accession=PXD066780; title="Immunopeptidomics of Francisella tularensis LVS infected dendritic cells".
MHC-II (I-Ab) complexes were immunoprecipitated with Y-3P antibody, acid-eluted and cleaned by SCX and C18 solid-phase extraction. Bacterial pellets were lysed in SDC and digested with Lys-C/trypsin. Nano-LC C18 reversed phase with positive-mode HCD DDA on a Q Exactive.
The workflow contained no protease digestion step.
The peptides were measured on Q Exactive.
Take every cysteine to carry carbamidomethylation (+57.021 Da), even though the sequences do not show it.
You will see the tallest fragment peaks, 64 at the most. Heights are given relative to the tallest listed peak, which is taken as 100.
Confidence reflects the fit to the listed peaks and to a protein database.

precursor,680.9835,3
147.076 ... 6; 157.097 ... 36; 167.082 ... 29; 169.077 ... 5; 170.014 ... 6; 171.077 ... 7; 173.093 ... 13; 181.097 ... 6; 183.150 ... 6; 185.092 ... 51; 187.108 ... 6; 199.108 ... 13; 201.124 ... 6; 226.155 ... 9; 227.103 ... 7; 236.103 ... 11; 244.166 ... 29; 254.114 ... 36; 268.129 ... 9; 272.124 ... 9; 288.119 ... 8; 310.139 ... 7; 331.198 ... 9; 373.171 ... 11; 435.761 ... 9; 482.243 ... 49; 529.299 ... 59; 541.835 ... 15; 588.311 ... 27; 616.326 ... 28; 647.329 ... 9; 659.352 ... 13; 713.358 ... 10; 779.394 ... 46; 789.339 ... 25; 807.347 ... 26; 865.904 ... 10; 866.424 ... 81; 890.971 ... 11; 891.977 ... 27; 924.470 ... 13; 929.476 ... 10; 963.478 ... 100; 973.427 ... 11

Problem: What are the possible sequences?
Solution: TPSSPSYSPSSPSYSPTSPK (confidence 99%)

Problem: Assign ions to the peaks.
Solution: {"244.166": "y_2", "331.198": "y_3", "529.299": "y_5", "616.326": "y_6", "779.394": "y_7", "866.424": "y_8", "963.478": "y_9", "482.243": "y_9++", "199.108": "b_2", "373.171": "b_4", "807.347": "b_8", "226.155": "y_2-H2O", "157.097": "y_3-H2O++", "181.097": "b_2-H2O", "268.129": "b_3-H2O", "789.339": "b_8-H2O", "973.427": "b_10-H2O", "167.082": "internal PS-H2O", "185.092": "internal PS", "254.114": "internal PSS-H2O", "272.124": "internal PSS"}

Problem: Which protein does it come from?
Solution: DNA-directed RNA polymerase II subunit RPB1 (Polr2a, P08775, Mus musculus), residues 1819 to 1838.

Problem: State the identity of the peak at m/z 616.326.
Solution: The ion y_6 gives the peak at m/z 616.326; it corresponds to the last 6 residues (SPTSPK), charge 1+.

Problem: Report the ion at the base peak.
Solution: The ion at m/z 963.478 is y_9, corresponding to the last 9 residues (PSYSPTSPK), charge 1+.

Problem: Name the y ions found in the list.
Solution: y2, y3, y5, y6, y7, y8 and y9.